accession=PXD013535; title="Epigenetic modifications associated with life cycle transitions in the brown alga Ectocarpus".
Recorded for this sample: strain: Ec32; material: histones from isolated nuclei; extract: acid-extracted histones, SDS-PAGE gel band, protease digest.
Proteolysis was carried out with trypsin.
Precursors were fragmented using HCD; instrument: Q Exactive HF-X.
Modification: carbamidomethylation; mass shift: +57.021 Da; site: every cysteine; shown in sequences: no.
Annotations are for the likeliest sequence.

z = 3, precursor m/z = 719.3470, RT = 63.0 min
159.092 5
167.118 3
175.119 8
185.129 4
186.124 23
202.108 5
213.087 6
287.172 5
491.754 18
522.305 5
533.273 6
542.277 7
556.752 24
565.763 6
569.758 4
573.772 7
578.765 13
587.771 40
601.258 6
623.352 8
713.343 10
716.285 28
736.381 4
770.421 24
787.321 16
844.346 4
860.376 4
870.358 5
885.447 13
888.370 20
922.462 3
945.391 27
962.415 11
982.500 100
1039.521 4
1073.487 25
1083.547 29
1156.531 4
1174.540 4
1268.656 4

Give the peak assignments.
  175.119 y1 +R
  522.305 y4 +SLF
  623.352 y5 +T
  770.421 y6 +F
  885.447 y7 +D
  982.500 y8 +P
  491.754 y8 2+
  1083.547 y9 +T
  542.277 y9 2+
  1268.656 y11 +GK
  601.258 b5
  716.285 b6 +D
  787.321 b7 +A
  888.370 b8 +T
  945.391 b9 +G
  1073.487 b10 +K
  1174.540 b11 +T
  587.771 b11 2+
  533.273 y9-H2O 2+
  870.358 b8-H2O
  1156.531 b11-H2O
  578.765 b11-H2O 2+
  860.376 a8
  713.343 p-H2O 3+
  186.124 int. GK
  213.087 int. PD
  287.172 int. TGK

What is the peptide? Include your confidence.
RDEAEDATGKTPDFTSLFR (almost certain)